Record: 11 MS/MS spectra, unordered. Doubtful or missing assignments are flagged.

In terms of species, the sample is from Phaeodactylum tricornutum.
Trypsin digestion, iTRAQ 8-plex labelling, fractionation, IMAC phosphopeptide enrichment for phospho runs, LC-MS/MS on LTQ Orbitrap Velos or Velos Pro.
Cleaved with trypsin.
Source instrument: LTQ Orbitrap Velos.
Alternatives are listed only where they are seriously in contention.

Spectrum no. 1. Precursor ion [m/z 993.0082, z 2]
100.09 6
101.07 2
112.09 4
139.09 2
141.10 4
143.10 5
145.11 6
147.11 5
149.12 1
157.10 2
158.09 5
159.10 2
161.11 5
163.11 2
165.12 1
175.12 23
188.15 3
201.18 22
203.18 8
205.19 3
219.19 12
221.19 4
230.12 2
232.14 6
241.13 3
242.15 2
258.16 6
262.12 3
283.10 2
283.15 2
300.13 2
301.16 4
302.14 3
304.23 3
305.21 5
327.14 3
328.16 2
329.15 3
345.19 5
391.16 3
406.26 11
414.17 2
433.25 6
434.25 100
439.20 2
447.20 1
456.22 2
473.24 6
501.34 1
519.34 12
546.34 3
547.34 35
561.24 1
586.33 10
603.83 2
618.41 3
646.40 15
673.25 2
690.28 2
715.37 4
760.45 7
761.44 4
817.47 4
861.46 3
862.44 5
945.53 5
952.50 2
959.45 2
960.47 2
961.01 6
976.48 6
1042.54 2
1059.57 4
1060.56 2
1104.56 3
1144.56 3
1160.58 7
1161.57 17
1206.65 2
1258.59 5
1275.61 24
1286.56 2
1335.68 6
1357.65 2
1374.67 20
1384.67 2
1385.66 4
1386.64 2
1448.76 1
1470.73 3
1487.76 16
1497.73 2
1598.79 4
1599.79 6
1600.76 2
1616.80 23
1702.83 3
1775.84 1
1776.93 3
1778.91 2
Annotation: 175.12 (y1 +R) | 434.25 (b1 +[+304.2054]-E) | 547.34 (b2 +I) | 646.40 (b3 +V) | 760.45 (b4 +N) | 817.47 (b5 +G) | 945.53 (b6 +Q) | 1059.57 (b7 +N) | 1335.68 (b9 +FQ[+0.9840]) | 1448.76 (b10 +I) | 158.09 (y1-NH3) | 258.16 (y2-CH4SO) | 345.19 (y3-CH4SO) | 473.24 (y4-CH4SO) | 715.37 (y6-CH4SO) | 862.44 (y7-CH4SO) | 976.48 (y8-CH4SO) | 1161.57 (y10-CH4SO) | 1275.61 (y11-CH4SO) | 1374.67 (y12-CH4SO) | 1487.76 (y13-CH4SO) | 1042.54 (b7-NH3) | 406.26 (a1) | 519.34 (a2) | 618.41 (a3) | 961.01 (precursor-CH4SO++) | 300.13 (internal NGQ) | 391.16 (internal NFQ[+0.9840]) | 414.17 (internal NGQN) | 447.20 (internal GQNF) | 101.07 (imm Q) | 112.09 (imm R-NH3) | 305.21 (intact tag)
Best match: [+304.2054]-EIVNGQNFQ[+0.9840]IQSM[+15.9949]R [75%] or [+304.2054]-EIVNGQN[+0.9840]FQIQSM[+15.9949]R [10%]
From protein: DUF305 domain-containing protein (PTTT1_LOCUS18377, A0A8J9T428)
Neutral mass: 1984.002 Da

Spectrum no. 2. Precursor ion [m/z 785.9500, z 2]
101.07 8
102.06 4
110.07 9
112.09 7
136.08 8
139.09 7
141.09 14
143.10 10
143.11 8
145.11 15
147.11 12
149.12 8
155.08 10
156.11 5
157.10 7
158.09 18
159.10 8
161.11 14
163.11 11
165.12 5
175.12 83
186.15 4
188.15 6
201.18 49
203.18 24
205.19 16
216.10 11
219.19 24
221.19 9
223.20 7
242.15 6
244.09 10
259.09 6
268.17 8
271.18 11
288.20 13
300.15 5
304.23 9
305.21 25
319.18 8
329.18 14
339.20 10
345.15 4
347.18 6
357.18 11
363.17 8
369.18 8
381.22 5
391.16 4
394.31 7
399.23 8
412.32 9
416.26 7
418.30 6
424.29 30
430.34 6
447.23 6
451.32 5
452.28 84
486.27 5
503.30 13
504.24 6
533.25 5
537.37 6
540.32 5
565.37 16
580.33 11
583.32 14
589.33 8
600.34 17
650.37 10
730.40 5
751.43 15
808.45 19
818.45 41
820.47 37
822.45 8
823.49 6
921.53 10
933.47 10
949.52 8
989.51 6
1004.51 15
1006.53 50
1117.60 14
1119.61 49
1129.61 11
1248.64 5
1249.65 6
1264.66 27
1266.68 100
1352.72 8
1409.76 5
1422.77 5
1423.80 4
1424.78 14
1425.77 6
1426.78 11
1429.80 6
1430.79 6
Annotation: 175.12 (y1 +R) | 503.30 (y5) | 600.34 (y6 +P) | 818.45 (y8 +AF) | 933.47 (y9 +D) | 1004.51 (y10 +A) | 1117.60 (y11 +L) | 452.28 (b1 +[+304.2054]-F) | 565.37 (b2 +L) | 751.43 (b4 +AD) | 822.45 (b5 +A) | 158.09 (y1-NH3) | 486.27 (y5-NH3) | 583.32 (y6-NH3) | 424.29 (a1) | 537.37 (a2) | 242.15 (internal GIA) | 268.17 (internal PGI) | 300.15 (internal LAD) | 329.18 (internal GIAS) | 339.20 (internal PGIA) | 112.09 (imm R-NH3) | 305.21 (intact tag)
Best match: [+304.2054]-FLADAFPGIASR at M+2 [99%]
Mods: an iTRAQ 8-plex tag on the N-terminus
Molecular formula: C66[13C]7H113N18[15N]O19
Backbone bonds with an ion: 8 of 11
From protein: Holocytochrome c-type synthase (PTTT1_LOCUS34737, A0A8J9X5L3)
Neutral mass: 1569.885 Da (M+2 peak)
Order not shown by the fragments: G8-S11

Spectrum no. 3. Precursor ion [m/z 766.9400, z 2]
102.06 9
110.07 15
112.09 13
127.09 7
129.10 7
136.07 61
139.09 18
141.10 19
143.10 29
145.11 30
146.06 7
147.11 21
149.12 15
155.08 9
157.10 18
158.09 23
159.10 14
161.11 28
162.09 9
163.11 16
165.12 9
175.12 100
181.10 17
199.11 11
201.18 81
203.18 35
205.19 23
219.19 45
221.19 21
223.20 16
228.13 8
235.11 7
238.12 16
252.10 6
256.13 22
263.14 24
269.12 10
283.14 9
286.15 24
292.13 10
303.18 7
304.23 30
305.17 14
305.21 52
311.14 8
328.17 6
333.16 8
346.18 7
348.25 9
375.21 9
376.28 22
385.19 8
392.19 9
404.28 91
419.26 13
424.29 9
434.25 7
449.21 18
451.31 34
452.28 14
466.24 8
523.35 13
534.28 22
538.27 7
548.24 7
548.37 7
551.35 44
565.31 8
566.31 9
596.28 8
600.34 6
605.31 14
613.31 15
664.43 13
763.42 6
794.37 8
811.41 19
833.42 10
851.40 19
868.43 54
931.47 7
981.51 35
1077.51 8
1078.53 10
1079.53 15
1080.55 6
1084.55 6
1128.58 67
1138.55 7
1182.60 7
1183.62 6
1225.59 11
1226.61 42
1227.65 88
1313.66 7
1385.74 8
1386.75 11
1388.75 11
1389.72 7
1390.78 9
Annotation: 175.12 (y1 +R) | 303.18 (y2 +Q) | 466.24 (y3 +Y) | 613.31 (y4 +F) | 811.41 (y6 +PT) | 868.43 (y7 +G) | 981.51 (y8 +I) | 1128.58 (y9 +F) | 404.28 (b1 +[+304.2054]-V) | 551.35 (b2 +F) | 664.43 (b3 +I) | 158.09 (y1-NH3) | 286.15 (y2-NH3) | 449.21 (y3-NH3) | 596.28 (y4-NH3) | 794.37 (y6-NH3) | 851.40 (y7-NH3) | 376.28 (a1) | 523.35 (a2) | 238.12 (internal GPT-H2O) | 256.13 (internal GPT) | 328.17 (internal PTF-H2O) | 346.18 (internal PTF) | 112.09 (imm R-NH3) | 136.07 (imm Y)
Best match: [+304.2054]-VFIGPTFYQR at M+1 [99%]
Mods: an iTRAQ 8-plex tag on the N-terminus
Molecular formula: C67[13C]7H110N17[15N]O17
Backbone bonds with an ion: 8 of 9
From protein: DNA-directed RNA polymerase subunit beta (PHATRDRAFT_11441, B7FVG3)
Neutral mass: 1531.865 Da (M+1 peak)
Order not shown by the fragments: P5-T6

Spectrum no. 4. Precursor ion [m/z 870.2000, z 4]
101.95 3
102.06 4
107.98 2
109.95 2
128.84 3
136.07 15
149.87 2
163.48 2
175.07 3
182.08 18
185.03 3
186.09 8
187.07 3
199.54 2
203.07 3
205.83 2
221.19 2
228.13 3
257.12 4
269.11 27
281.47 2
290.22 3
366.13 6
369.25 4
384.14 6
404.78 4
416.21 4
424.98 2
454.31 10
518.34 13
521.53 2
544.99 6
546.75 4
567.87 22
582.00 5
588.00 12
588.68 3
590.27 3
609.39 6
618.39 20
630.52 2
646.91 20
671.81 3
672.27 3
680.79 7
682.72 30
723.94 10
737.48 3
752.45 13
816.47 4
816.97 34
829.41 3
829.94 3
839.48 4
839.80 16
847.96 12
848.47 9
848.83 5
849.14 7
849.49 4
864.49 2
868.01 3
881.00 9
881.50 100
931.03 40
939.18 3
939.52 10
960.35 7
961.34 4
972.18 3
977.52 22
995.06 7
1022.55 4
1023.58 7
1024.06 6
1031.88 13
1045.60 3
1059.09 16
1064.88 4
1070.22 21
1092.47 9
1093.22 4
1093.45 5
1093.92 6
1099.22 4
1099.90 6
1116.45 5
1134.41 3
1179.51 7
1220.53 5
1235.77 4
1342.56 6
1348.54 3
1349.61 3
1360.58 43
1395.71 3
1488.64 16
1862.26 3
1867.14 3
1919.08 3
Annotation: 182.08 (y1 +Y) | 269.11 (y2 +S) | 384.14 (y3 +D) | 960.35 (y8) | 1116.45 (y9 +R) | 1360.58 (y11 +PF) | 680.79 (y11++) | 1488.64 (y13 +GA) | 369.25 (b1++ +[+304.2054]-K[+304.2054]) | 404.78 (b2++ +A) | 454.31 (b3++ +V) | 518.34 (b4++ +Q) | 567.87 (b5++ +V) | 1235.77 (b6 +T) | 618.39 (b6++) | 646.91 (b7++ +G) | 723.94 (b9++ +PG) | 752.45 (b10++ +G) | 816.97 (b11++ +E) | 881.50 (b12++ +E) | 931.03 (b13++ +V) | 995.06 (b14++ +Q) | 1023.58 (b15++ +G) | 1059.09 (b16++ +A) | 839.80 (b19+++ +PFR) | 939.18 (b22+++ +PSN) | 977.52 (b23+++ +D) | 1031.88 (b24+++ +Y) | 1070.22 (b25+++ +D) | 1099.22 (b26+++ +S) | 366.13 (y3-H2O) | 1342.56 (y11-H2O) | 672.27 (y11-NH3++) | 609.39 (b6-H2O++) | 175.07 (internal DS-CO) | 186.09 (internal QG) | 187.07 (internal GE) | 203.07 (internal DS) | 228.13 (internal VQ) | 257.12 (internal QGA) | 102.06 (imm E) | 136.07 (imm Y) | 939.52 (b22+++ isotope)
Best match: [+304.2054]-K[+304.2054]AVQVTGPGGEEVQGAPFRPSNDYDSY at M+1 [99%]
Mods: an iTRAQ 8-plex tag on the N-terminus and an iTRAQ 8-plex tag on K1
Molecular formula: C139[13C]14H234N40[15N]2O50
Backbone bonds with an ion: 22 of 26
From protein: CSD domain-containing protein (PTTT1_LOCUS41970, A0A8J9X8C8)
Neutral mass: 3476.771 Da (M+1 peak)
Order not shown by the fragments: P8-G9, P17-F18, P20-N22

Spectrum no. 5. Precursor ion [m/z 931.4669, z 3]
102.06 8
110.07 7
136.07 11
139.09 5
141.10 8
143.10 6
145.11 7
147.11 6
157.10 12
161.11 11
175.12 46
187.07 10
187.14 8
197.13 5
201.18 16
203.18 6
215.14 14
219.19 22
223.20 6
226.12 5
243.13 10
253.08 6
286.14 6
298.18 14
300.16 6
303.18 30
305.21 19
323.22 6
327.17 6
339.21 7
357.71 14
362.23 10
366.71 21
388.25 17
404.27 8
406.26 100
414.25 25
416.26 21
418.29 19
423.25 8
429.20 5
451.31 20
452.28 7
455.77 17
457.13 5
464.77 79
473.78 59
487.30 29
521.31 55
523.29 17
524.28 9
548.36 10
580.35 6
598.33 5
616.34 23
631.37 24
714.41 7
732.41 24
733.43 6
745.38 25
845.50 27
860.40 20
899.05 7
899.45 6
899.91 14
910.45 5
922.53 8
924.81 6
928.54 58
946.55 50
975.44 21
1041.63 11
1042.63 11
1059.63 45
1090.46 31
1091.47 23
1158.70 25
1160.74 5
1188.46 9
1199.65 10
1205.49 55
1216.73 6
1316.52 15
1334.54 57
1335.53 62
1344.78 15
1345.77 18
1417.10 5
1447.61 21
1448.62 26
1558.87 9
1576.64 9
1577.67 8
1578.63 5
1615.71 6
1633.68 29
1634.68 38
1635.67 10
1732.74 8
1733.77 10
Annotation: 175.12 (y1 +R) | 303.18 (y2 +Q) | 416.26 (y3 +L) | 487.30 (y4 +A) | 616.34 (y5 +E) | 745.38 (y6 +E) | 860.40 (y7 +D) | 975.44 (y8 +D) | 1090.46 (y9 +D) | 1205.49 (y10 +D) | 1334.54 (y11 +E) | 1447.61 (y12 +L) | 1576.64 (y13 +E) | 1633.68 (y14 +G) | 1732.74 (y15 +V) | 406.26 (b1 +[+304.2054]-T) | 631.37 (b3 +PQ) | 732.41 (b4 +T) | 845.50 (b5 +L) | 946.55 (b6 +T) | 1059.63 (b7 +L) | 1158.70 (b8 +V) | 1344.78 (b10 +GE) | 598.33 (y5-H2O) | 300.16 (y5-NH3++) | 1188.46 (y10-NH3) | 1316.52 (y11-H2O) | 714.41 (b4-H2O) | 928.54 (b6-H2O) | 1041.63 (b7-H2O) | 157.10 (internal VG) | 187.07 (internal GE) | 187.14 (internal TL-CO) | 197.13 (internal TL-H2O) | 215.14 (internal TL) | 226.12 (internal PQ) | 243.13 (internal EL) | 429.20 (internal GELE) | 102.06 (imm E) | 1042.63 (b7-H2O isotope) | 1335.53 (y11 isotope) | 1448.62 (y12 isotope) | 1634.68 (y14 isotope)
Best match: [+304.2054]-TPQTLTLVGELEDDDDEEALQR at M+1 [99%]
Mods: an iTRAQ 8-plex tag on the N-terminus
Molecular formula: C110[13C]7H191N30[15N]O47
Backbone bonds with an ion: 20 of 21
From protein: Uncharacterized protein (PTTT1_LOCUS29220, A0A8J9SPE2)
Neutral mass: 2791.379 Da (M+1 peak)
Order not shown by the fragments: P2-Q3

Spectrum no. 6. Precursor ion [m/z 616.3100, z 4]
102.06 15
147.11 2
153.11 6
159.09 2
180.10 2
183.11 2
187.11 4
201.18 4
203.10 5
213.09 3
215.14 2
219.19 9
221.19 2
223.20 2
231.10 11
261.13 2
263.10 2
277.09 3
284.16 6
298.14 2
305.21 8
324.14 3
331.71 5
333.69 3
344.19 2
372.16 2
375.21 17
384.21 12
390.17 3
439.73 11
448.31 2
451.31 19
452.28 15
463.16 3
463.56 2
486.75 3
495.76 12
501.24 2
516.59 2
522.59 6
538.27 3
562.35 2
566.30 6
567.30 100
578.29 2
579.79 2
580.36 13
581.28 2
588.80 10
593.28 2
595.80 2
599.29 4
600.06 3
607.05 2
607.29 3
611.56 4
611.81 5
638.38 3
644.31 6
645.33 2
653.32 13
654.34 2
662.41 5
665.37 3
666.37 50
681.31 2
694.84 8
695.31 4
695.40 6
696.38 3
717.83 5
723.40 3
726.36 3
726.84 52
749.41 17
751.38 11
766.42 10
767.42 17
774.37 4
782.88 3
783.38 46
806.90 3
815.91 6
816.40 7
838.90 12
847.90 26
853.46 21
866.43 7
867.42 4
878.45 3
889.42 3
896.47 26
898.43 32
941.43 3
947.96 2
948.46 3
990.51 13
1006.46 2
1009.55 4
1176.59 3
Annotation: 451.31 (y1 +K[+304.2054]) | 580.36 (y2 +E) | 766.42 (y4 +AD) | 853.46 (y5 +S) | 990.51 (y6 +H) | 495.76 (y6++) | 1176.59 (y7 +W) | 588.80 (y7++) | 653.32 (y8++ +E) | 726.84 (y9++ +M[+15.9949]) | 783.38 (y10++ +L) | 522.59 (y10+++) | 847.90 (y11++ +E) | 898.43 (y12++ +T) | 599.29 (y12+++) | 947.96 (y13++ +V) | 452.28 (b1 +[+304.2054]-F) | 567.30 (b2 +D) | 666.37 (b3 +V) | 767.42 (b4 +T) | 896.47 (b5 +E) | 1009.55 (b6 +L) | 941.43 (b13++) | 562.35 (y2-H2O) | 486.75 (y6-H2O++) | 579.79 (y7-H2O++) | 644.31 (y8-H2O++) | 694.84 (y9-CH4SO++) | 717.83 (y9-H2O++) | 751.38 (y10-CH4SO++) | 774.37 (y10-H2O++) | 815.91 (y11-CH4SO++) | 838.90 (y11-H2O++) | 866.43 (y12-CH4SO++) | 889.42 (y12-H2O++) | 749.41 (b4-H2O) | 878.45 (b5-H2O) | 638.38 (a3) | 600.06 (precursor-CH4SO++++) | 611.56 (precursor-H2O++++) | 611.81 (precursor-NH3++++) | 203.10 (internal TE-CO) | 213.09 (internal TE-H2O) | 231.10 (internal TE) | 261.13 (internal LM[+15.9949]) | 277.09 (internal M[+15.9949]E) | 324.14 (internal WH) | 372.16 (internal ELM[+15.9949]-H2O) | 390.17 (internal ELM[+15.9949]) | 463.16 (internal M[+15.9949]EW) | 102.06 (imm E) | 159.09 (imm W) | 305.21 (intact tag) | 816.40 (y11-CH4SO++ isotope) | 948.46 (y13++ isotope)
Best match: [+304.2054]-FDVTELM[+15.9949]EWHSADEK[+304.2054] at M+1 [99%]
Mods: an iTRAQ 8-plex tag on the N-terminus, oxidation on M7 and an iTRAQ 8-plex tag on K15
Molecular formula: C95[13C]14H165N25[15N]2O35S
Backbone bonds with an ion: 13 of 14
From protein: Small ribosomal subunit protein eS1 (PHATRDRAFT_17545, B7FPM3)
Neutral mass: 2461.211 Da (M+1 peak)
Order not shown by the fragments: A12-D13

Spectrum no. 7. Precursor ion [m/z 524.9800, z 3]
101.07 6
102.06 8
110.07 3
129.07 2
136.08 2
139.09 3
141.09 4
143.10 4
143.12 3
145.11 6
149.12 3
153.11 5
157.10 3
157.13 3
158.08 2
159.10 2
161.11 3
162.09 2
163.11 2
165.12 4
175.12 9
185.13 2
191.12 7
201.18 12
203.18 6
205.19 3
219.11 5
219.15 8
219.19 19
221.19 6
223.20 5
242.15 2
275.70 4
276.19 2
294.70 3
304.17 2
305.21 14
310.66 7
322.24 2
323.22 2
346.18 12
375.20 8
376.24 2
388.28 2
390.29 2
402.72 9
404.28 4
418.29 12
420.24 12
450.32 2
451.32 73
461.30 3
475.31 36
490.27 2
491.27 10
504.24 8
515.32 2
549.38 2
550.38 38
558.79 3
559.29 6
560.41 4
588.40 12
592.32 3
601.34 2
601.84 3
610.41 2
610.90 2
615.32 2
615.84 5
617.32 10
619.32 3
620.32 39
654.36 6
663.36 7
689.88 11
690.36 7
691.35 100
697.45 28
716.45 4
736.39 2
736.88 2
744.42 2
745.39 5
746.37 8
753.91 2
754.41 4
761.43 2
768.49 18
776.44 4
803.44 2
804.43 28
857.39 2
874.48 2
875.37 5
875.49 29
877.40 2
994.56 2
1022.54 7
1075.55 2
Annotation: 451.32 (y1 +K[+304.2054]) | 550.38 (y2 +V) | 275.70 (y2++) | 697.45 (y3 +F) | 768.49 (y4 +A) | 420.24 (b1 +[+304.2054]-D) | 491.27 (b2 +A) | 620.32 (b3 +E) | 691.35 (b4 +A) | 804.43 (b5 +I) | 1022.54 (b7 +AF) | 592.32 (a3) | 663.36 (a4) | 776.44 (a5) | 157.13 (internal AI-CO) | 185.13 (internal AI) | 191.12 (internal AF-CO) | 219.11 (internal AF) | 102.06 (imm E) | 305.21 (intact tag)
Best match: [+304.2054]-DAEAIAFVK[+304.2054] at M+1 [99%]
Mods: an iTRAQ 8-plex tag on the N-terminus and an iTRAQ 8-plex tag on K9
Molecular formula: C58[13C]14H118N16[15N]2O20
Backbone bonds with an ion: 8 of 8
From protein: Elongin-C (PTTT1_LOCUS2970, A0A8J9X0Z1)
Neutral mass: 1571.918 Da (M+1 peak)
Order not shown by the fragments: none

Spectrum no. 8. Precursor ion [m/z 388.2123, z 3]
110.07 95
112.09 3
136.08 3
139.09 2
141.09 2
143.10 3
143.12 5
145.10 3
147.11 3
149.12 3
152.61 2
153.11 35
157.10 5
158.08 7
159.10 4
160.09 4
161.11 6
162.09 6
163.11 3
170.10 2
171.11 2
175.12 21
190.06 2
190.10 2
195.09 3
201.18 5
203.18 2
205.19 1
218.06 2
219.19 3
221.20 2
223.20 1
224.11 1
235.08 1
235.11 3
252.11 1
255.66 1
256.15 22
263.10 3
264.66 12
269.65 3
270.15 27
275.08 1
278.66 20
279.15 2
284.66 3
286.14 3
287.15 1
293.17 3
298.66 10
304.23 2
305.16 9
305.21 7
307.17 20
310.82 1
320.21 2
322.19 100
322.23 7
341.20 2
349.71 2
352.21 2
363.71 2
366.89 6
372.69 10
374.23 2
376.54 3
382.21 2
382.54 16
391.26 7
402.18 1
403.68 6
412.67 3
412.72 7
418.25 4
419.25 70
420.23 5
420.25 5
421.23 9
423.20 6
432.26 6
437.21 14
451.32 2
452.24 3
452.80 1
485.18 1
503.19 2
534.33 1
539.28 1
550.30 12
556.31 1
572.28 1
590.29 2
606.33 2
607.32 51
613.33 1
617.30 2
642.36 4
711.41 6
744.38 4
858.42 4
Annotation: 175.12 (y1 +R) | 322.19 (y2 +F) | 437.21 (y3 +N[+0.9840]) | 550.30 (y4 +I) | 607.32 (y5 +G) | 744.38 (y6 +H) | 372.69 (y6++) | 419.25 (b1 +[+304.2054]-N) | 556.31 (b2 +H) | 278.66 (b2++) | 613.33 (b3 +G) | 307.17 (b3++) | 363.71 (b4++ +I) | 421.23 (b5++ +N[+0.9840]) | 305.16 (y2-NH3) | 590.29 (y5-NH3) | 539.28 (b2-NH3) | 269.65 (b2-H2O++) | 270.15 (b2-NH3++) | 298.66 (b3-NH3++) | 412.72 (b5-NH3++) | 391.26 (a1) | 382.21 (precursor-H2O+++) | 382.54 (precursor-NH3+++) | 143.12 (internal GI-CO) | 171.11 (internal GI) | 195.09 (internal HG) | 235.11 (internal N[+0.9840]F-CO) | 263.10 (internal N[+0.9840]F) | 286.14 (internal GIN[+0.9840]) | 423.20 (internal HGIN[+0.9840]) | 110.07 (imm H) | 112.09 (imm R-NH3)
Best match: [+304.2054]-NHGIN[+0.9840]FR [99%]
Mods: an iTRAQ 8-plex tag on the N-terminus and deamidation on N5
Molecular formula: C44[13C]7H79N16[15N]O14
Backbone bonds with an ion: 6 of 6
From protein: Ribulose bisphosphate carboxylase large chain (rbcL, Q9TK52)
Neutral mass: 1161.615 Da
Order not shown by the fragments: none

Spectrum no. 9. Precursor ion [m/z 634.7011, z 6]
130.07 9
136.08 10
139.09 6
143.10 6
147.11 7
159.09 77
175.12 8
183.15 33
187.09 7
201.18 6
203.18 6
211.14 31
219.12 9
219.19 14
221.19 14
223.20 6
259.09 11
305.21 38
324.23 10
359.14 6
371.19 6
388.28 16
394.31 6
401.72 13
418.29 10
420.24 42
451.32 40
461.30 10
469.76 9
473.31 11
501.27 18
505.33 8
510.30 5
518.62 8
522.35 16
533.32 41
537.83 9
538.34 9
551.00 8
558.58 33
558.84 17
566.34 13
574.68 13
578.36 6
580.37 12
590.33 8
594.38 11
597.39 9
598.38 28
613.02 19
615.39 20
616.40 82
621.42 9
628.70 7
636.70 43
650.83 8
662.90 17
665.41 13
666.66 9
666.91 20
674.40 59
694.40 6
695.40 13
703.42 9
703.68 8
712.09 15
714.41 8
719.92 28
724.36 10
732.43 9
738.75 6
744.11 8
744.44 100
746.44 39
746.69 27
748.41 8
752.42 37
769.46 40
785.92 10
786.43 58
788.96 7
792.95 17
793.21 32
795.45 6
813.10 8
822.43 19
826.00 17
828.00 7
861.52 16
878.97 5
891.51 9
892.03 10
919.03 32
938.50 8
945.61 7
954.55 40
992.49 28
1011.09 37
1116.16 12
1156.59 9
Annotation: 175.12 (y1 +R) | 945.61 (y5) | 473.31 (y5++) | 537.83 (y6++ +E) | 594.38 (y7++ +L) | 662.90 (y8++ +H) | 719.92 (y9++ +N) | 769.46 (y10++ +V) | 826.00 (y11++ +I) | 551.00 (y11+++) | 861.52 (y12++ +A) | 574.68 (y12+++) | 919.03 (y13++ +D) | 613.02 (y13+++) | 954.55 (y14++ +A) | 636.70 (y14+++) | 1011.09 (y15++ +L) | 674.40 (y15+++) | 712.09 (y16+++ +I) | 1116.16 (y17++ +P) | 744.44 (y17+++) | 420.24 (b1 +[+304.2054]-D) | 533.32 (b2 +L) | 992.49 (b6) | 786.43 (b8++ +FK[+304.2054]) | 891.51 (b10++ +PI) | 505.33 (a2) | 183.15 (internal PI-CO) | 211.14 (internal PI) | 324.23 (internal PIL) | 359.14 (internal WGD) | 371.19 (internal LADA) | 580.37 (internal FK[+304.2054]) | 695.40 (internal DFK[+304.2054]) | 752.42 (internal GDFK[+304.2054]) | 159.09 (imm W)
Best match: [+304.2054]-DLTWGDFK[+304.2054]PILADAIVNHLEPIQK[+304.2054]R at M+1 [99%]
Mods: an iTRAQ 8-plex tag on the N-terminus, an iTRAQ 8-plex tag on K8 and an iTRAQ 8-plex tag on K24
Molecular formula: C154[13C]21H281N44[15N]3O46
Backbone bonds with an ion: 17 of 24
From protein: tryptophan--tRNA ligase (PTTT1_LOCUS19520, A0A8J9X460)
Neutral mass: 3802.163 Da (M+1 peak)
Order not shown by the fragments: T3-D6, F7-K8, P21-K24

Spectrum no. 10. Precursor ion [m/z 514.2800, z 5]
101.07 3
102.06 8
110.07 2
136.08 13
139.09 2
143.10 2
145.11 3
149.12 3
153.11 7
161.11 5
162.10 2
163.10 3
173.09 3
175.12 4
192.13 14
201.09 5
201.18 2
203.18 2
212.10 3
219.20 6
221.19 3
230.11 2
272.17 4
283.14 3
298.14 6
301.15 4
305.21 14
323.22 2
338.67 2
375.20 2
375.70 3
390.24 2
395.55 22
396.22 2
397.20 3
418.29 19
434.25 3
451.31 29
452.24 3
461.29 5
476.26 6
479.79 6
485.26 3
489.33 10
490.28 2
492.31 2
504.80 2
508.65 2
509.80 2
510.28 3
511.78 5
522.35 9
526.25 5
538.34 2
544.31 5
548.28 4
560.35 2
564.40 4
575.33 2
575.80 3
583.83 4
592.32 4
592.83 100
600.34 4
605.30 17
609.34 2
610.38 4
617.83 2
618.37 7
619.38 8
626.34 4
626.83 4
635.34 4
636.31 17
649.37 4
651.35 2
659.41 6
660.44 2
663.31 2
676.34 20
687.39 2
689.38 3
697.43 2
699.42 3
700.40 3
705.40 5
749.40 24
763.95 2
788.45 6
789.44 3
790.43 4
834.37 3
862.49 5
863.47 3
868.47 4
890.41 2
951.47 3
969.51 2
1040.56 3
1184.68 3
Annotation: 451.31 (y1 +K[+304.2054]) | 522.35 (y2 +A) | 659.41 (y3 +H) | 788.45 (y4 +E) | 479.79 (y6++ +AV) | 544.31 (y7++ +E) | 1184.68 (y8 +P) | 592.83 (y8++) | 395.55 (y8+++) | 649.37 (y9++ +I) | 418.29 (b1 +[+304.2054]-I) | 489.33 (b2 +A) | 618.37 (b3 +E) | 705.40 (b4 +S) | 868.47 (b5 +Y) | 969.51 (b6 +T) | 1040.56 (b7 +A) | 583.83 (y8-H2O++) | 790.43 (y12-H2O++) | 687.39 (b4-H2O) | 173.09 (internal TA) | 201.09 (internal AE) | 212.10 (internal QT-H2O) | 230.11 (internal QT) | 283.14 (internal TAQ-H2O) | 298.14 (internal PEA) | 301.15 (internal TAQ) | 397.20 (internal PEAV) | 526.25 (internal PEAVE) | 663.31 (internal PEAVEH) | 101.07 (imm Q) | 102.06 (imm E) | 110.07 (imm H) | 136.08 (imm Y) | 305.21 (intact tag) | 619.38 (b3 isotope)
Best match: [+304.2054]-IAESYTAQTIPEAVEHAK[+304.2054] at M+1 [80%] or [+304.2054]-IAESYTAQ[+0.9840]TIPEAVEHAK[+304.2054] [15%]
Either deamidation, or the instrument picked a heavier isotope.
From protein: Carbamoyl phosphate synthase arginine-specific large chain (PHATRDRAFT_24195, B7GEG8)
Neutral mass: 2566.364 Da (M+1 peak)

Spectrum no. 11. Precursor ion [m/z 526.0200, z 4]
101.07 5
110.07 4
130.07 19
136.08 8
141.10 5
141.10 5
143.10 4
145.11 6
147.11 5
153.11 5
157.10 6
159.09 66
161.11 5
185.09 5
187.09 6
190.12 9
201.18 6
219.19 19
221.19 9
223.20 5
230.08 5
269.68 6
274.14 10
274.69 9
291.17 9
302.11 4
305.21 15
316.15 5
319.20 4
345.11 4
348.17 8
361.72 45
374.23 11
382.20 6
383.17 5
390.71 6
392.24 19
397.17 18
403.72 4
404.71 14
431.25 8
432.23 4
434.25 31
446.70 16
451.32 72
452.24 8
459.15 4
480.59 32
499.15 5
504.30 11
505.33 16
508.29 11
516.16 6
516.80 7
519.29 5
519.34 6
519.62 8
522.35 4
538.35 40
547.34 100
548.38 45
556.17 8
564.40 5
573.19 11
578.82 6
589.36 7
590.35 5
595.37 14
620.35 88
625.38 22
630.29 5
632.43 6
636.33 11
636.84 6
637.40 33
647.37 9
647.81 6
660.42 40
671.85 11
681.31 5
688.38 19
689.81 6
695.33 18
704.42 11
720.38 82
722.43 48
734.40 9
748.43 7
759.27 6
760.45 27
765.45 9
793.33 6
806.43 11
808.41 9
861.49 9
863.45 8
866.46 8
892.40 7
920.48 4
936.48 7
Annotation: 451.32 (y1 +K[+304.2054]) | 538.35 (y2 +S) | 269.68 (y2++) | 625.38 (y3 +S) | 722.43 (y4 +P) | 361.72 (y4++) | 647.81 (y10++) | 392.24 (b1 +[+304.2054]-S) | 505.33 (b2 +L) | 620.35 (b3 +D) | 806.43 (b4 +W) | 863.45 (b5 +G) | 920.48 (b6 +G) | 704.42 (y4-H2O) | 159.09 (imm W) | 305.21 (intact tag)
Best match: [+304.2054]-SLDWGGNDNDPSSK[+304.2054] at M+1 [95%]
Mods: an iTRAQ 8-plex tag on the N-terminus and an iTRAQ 8-plex tag on K14
Molecular formula: C75[13C]14H138N24[15N]2O32
Backbone bonds with an ion: 10 of 13
From protein: AAA+ ATPase domain-containing protein (PHATRDRAFT_42728, B7FPB9)
Neutral mass: 2100.051 Da (M+1 peak)
Order not shown by the fragments: N7-D10